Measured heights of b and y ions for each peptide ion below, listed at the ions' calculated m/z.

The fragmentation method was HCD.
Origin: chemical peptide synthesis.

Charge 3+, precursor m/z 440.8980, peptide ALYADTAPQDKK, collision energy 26
147.113 3 y1
185.128 19 b2
275.208 9 y2
308.177 7 y5(2+)
348.192 2 b3
390.235 2 y3
394.219 5 y7(2+)
451.733 14 y8(2+)
487.251 25 y9(2+)
568.783 100 y10(2+)
615.346 32 y5
625.325 9 y11(2+)
635.304 2 b6
686.383 9 y6
787.431 10 y7
902.458 18 y8
973.495 7 y9

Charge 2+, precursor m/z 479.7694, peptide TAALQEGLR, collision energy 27
173.092 75 b2
175.119 5 y1
244.129 55 b3
288.203 1 y2
301.666 6 y5(2+)
345.224 18 y3
357.213 7 b4
358.208 10 y6(2+)
393.727 8 y7(2+)
429.246 4 y8(2+)
474.267 30 y4
485.272 2 b5
602.326 71 y5
715.410 47 y6
786.447 100 y7
857.484 7 y8

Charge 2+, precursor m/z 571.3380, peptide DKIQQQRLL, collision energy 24
132.102 4 y1
244.129 69 b2
245.186 5 y2
357.213 51 b3
393.235 2 y6(2+)
401.287 19 y3
449.249 43 b7(2+)
485.272 13 b4
505.791 100 b8(2+)
513.825 67 y8(2+)
529.346 30 y4
613.330 8 b5
657.404 44 y5
741.389 7 b6
785.463 100 y6
897.490 4 b7
898.547 78 y7

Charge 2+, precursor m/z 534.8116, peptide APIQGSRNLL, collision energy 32
132.102 3 y1
169.097 35 b2
282.181 8 b3
394.225 3 y7(2+)
410.240 6 b4
412.722 6 b8(2+)
450.767 2 y8(2+)
469.264 5 b9(2+)
499.293 36 y9(2+)
515.330 2 y4
602.362 6 y5
659.383 69 y6
710.394 1 b7
787.442 100 y7
824.437 5 b8
900.526 55 y8
937.521 2 b9
997.579 5 y9

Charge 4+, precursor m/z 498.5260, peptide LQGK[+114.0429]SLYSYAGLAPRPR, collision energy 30
175.119 2 y1
242.150 12 b2
272.172 2 y2
298.685 2 y5(2+)
355.227 2 y6(2+)
383.738 15 y7(2+)
419.256 37 y8(2+)
500.788 42 y9(2+)
525.326 4 y4
541.309 4 b4
544.304 100 y10(2+)
564.978 2 y14(3+)
596.363 4 y5
625.836 67 y11(2+)
628.341 3 b5
682.378 13 y12(2+)
698.367 2 b12(2+)
725.894 33 y13(2+)
741.425 5 b6
766.468 3 y7
837.505 3 y8

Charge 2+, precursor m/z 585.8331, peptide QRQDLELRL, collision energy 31
132.102 9 y1
285.167 16 b2
288.203 37 y2
401.287 100 y3
520.286 68 b8(2+)
528.253 58 b4
530.330 20 y4
641.337 15 b5
643.414 52 y5
758.441 13 y6
770.379 99 b6
883.463 15 b7
886.499 32 y7

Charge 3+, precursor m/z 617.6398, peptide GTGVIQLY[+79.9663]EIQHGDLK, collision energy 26
147.113 9 y1
159.076 13 b2
216.098 5 b3
260.197 27 y2
315.166 17 b4
428.250 6 b5
432.245 4 y4
556.309 1 b6
569.304 6 y5
591.763 16 y9(2+)
648.305 36 y10(2+)
697.363 5 y6
712.334 35 y11(2+)
768.877 100 y12(2+)
796.361 4 b14(2+)
818.411 11 y13(2+)
846.921 64 y14(2+)
939.489 4 y8
1182.519 7 y9
1295.603 5 y10

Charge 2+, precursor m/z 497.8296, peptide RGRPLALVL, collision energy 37
132.102 33 y1
214.130 4 b2
231.170 37 y2
290.688 12 b5(2+)
326.206 49 b6(2+)
370.231 10 b3
382.748 100 b7(2+)
432.282 45 b8(2+)
580.368 3 b5
625.428 3 y6
651.405 9 b6
764.489 21 b7
838.551 16 y8
863.557 3 b8

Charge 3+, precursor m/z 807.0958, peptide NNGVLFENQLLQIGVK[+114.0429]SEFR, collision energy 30
175.119 8 y1
226.119 2 y3(2+)
229.093 67 b2
286.115 74 b3
322.187 14 y2
385.183 35 b4
390.704 4 y5(2+)
440.238 3 y6(2+)
451.230 6 y3
468.749 7 y7(2+)
498.267 6 b5
525.291 9 y8(2+)
538.262 27 y4
589.320 3 y9(2+)
645.336 3 b6
645.862 4 y10(2+)
702.404 3 y11(2+)
766.433 3 y12(2+)
780.400 28 y5
823.455 8 y13(2+)
879.468 16 y6
887.976 8 y14(2+)
936.490 100 y7
961.510 15 y15(2+)
1016.480 7 b9
1018.052 14 y16(2+)
1049.574 41 y8
1067.586 2 y17(2+)
1096.097 3 y18(2+)
1129.564 4 b10
1177.632 38 y9
1242.648 2 b11
1290.716 25 y10
1403.801 9 y11
1531.859 2 y12
1645.902 2 y13

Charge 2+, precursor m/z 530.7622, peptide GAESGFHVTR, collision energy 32
129.066 53 b2
175.119 17 y1
258.108 19 b3
276.167 33 y2
330.185 10 y5(2+)
345.140 5 b4
358.696 19 y6(2+)
375.235 37 y3
402.212 68 y7(2+)
466.733 41 y8(2+)
502.251 23 y9(2+)
512.294 65 y4
549.230 2 b6
659.362 26 y5
686.289 11 b7
716.384 69 y6
803.416 100 y7
886.405 2 b9
932.458 37 y8

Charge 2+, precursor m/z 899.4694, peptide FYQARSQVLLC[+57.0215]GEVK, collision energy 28
147.113 58 y1
246.181 90 y2
432.245 42 y4
592.276 59 y5
666.336 27 b5
705.360 50 y6
776.882 19 b13(2+)
818.444 33 y7
825.935 20 y14(2+)
881.426 45 b7
980.495 53 b8
1093.579 86 b9
1206.663 100 b10
1366.694 34 b11
1423.715 18 b12
1552.758 70 b13
1651.826 41 b14

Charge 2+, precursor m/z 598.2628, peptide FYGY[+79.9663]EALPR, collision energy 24
175.119 1 y1
272.172 24 y2
311.139 21 b2
368.160 4 b3
385.256 6 y3
443.197 5 y7(2+)
456.293 5 y4
524.729 31 y8(2+)
585.336 8 y5
611.190 5 b4
740.233 2 b5
811.270 3 b6
828.365 7 y6
885.387 100 y7
924.354 6 b7
1048.450 8 y8

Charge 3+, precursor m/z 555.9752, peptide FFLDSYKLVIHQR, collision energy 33
175.119 12 y1
220.622 5 y3(2+)
277.164 3 y4(2+)
295.144 39 b2
303.178 13 y2
326.698 1 y5(2+)
383.240 2 y6(2+)
408.228 2 b3
440.236 38 y3
447.288 13 y7(2+)
451.226 5 b7(2+)
523.255 1 b4
528.819 8 y8(2+)
553.320 49 y4
572.335 31 y9(2+)
610.287 1 b5
629.849 53 y10(2+)
652.389 53 y5
686.391 100 y11(2+)
759.925 37 y12(2+)
765.473 60 y6
893.568 20 y7
1014.529 3 b8
1056.631 4 y8
1143.663 4 y9
1258.690 3 y10